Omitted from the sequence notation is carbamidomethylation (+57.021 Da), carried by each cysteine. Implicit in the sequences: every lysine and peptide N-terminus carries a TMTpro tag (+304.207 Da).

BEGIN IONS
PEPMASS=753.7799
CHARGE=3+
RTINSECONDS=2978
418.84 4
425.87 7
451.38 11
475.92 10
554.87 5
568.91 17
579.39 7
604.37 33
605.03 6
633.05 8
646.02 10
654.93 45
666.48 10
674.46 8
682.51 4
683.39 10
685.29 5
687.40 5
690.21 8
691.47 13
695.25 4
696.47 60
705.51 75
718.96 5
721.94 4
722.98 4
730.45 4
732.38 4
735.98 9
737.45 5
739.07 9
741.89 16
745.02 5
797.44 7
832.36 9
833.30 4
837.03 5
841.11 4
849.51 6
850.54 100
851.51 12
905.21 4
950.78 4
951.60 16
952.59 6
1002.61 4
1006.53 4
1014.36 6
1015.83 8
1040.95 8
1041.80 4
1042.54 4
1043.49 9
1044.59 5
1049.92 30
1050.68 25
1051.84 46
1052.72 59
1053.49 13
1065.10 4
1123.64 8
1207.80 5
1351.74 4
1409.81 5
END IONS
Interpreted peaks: 451.38 is y1 +K, 579.39 is y2 +Q, 666.48 is y3 +S, 850.54 is y5 +PS, 425.87 is y5^2, 951.60 is y6 +T, 1052.72 is y7 +T, 1123.64 is y8 +A, 737.45 is b1 +K, 418.84 is b2^2 +V, 950.78 is b3 +N, 475.92 is b3^2, 568.91 is b4^2 +W, 1207.80 is b5 +A, 604.37 is b5^2, 654.93 is b6^2 +T, 1409.81 is b7 +T, 705.51 is b7^2, 797.44 is b9^2 +PS, 841.11 is b10^2 +S, 905.21 is b11^2 +Q, 646.02 is b6-H2O^2, 696.47 is b7-H2O^2, 745.02 is b8-H2O^2, 851.51 is y5 iso1, 952.59 is y6 iso1
Putative IDs:
#1 KVNWATTPSSQK, almost certain, 99%
PTMs: only the fixed ones; Elemental formula: C83[13C]21H170N20[15N]6O28; Share of listed intensity explained: 62%; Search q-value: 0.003

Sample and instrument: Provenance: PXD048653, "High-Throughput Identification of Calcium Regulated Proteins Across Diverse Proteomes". Sample organism: Homo sapiens. Recorded for this sample: strain: HEK293T; material: cell lysate, soluble fraction after heating; treatment: thermal gradient 42-62 °C (PISA); fraction: 3. Proteolytic enzyme: trypsin. Spectra were recorded on Orbitrap Eclipse using CID fragmentation. Fragment masses are of low resolution, good to about 0.5 m/z.